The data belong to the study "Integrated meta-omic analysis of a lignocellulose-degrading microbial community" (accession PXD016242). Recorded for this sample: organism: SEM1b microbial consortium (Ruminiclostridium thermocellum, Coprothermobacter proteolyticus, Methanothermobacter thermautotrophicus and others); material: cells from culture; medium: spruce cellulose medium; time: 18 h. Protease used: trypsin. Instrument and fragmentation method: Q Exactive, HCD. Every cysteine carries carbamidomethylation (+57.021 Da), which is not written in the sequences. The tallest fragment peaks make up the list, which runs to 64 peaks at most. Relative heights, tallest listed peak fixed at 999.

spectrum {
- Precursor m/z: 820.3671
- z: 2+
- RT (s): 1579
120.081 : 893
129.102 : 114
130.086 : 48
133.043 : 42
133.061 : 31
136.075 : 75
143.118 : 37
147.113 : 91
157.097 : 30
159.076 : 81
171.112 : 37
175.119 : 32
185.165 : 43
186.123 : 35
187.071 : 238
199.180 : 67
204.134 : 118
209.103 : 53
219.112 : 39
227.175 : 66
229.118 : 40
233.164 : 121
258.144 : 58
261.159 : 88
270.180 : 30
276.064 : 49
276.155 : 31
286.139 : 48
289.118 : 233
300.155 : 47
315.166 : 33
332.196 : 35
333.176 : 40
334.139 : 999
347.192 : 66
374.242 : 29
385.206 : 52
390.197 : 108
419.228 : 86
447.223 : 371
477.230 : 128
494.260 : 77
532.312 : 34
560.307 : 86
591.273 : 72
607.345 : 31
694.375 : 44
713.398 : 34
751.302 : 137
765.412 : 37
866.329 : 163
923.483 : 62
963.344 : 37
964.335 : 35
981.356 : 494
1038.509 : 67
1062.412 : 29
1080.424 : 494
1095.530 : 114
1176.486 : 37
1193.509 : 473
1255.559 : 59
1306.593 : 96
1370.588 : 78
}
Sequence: DAFILVDDCNSGEGK
Posterior probability: 99%
Mods: only the fixed ones | Formula: C68H106N18O27S | Intensity explained: 80% | Backbone bonds with an ion: 13 of 14 | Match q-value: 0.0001 | Protein match: Stage 0 sporulation protein A homolog (Cthe_0725, A3DDD1) | Position in protein: 179-193 | Organism: Acetivibrio thermocellus | Neutral mass: 1638.720 Da | Order not fixed by the main ion series: D1-A2
Peak assignments: y1 (147.11); y2 (204.13); y3 (333.18); y4 (390.20); y5 (477.23); y6 (591.27); y7 (751.30); y8 (866.33); y9 (981.36); y10 (1080.42); y11 (1193.51); y12 (1306.59); b2 (187.07); b3 (334.14); b4 (447.22); b5 (560.31); y1-H2O (129.10); y1-NH3 (130.09); y2-H2O (186.12); y3-H2O (315.17); y9-H2O (963.34); y9-NH3 (964.34); y10-H2O (1062.41); y11-NH3 (1176.49); a2 (159.08); a4 (419.23); a5 (532.31); IL-CO internal (199.18); AF internal (219.11); IL internal (227.18); FI-CO internal (233.16); FI internal (261.16); DC internal (276.06); AFI internal (332.20); FIL internal (374.24); immonium F (120.08); immonium C(cam) (133.04)